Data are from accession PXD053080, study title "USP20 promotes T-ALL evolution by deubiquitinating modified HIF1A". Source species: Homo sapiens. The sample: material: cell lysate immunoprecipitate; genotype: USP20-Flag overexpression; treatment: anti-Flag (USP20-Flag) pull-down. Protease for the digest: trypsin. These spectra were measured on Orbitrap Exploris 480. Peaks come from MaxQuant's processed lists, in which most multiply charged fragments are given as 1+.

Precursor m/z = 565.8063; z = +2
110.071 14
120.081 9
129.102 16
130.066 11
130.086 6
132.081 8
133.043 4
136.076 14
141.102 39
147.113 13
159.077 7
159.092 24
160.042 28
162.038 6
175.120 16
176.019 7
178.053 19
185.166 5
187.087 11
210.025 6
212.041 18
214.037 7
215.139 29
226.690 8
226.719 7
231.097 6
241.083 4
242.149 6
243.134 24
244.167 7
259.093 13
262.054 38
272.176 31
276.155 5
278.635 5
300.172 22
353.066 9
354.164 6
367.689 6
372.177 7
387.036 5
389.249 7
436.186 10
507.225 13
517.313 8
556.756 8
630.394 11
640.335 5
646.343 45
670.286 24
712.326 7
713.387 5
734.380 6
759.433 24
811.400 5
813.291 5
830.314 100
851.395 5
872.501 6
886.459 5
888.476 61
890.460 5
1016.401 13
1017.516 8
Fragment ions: y(1) (175.120); y(3) (389.249); y(4) (517.313); y(5) (630.394); y(6) (759.433); y(7) (888.476); y(8) (1017.516); b(2) (243.134); b(3) (372.177); b(3)-H2O (354.164); a(2) (215.139)
Likeliest peptide: LEEEIQTLR
Confidence: 99%
Mods: none
Chemical formula: C48H83N13O18
Monoisotopic mass: 1129.5979 Da
Error: +0.1 ppm
Bonds covered: 7 of 8
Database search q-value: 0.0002
Source protein: Mirror-image polydactyly gene 1 protein (MIPOL1, Q8TD10)
Residues: 332-340
Precursor neutral mass: 1129.598 Da
Residues whose order the peaks leave open: T7-L8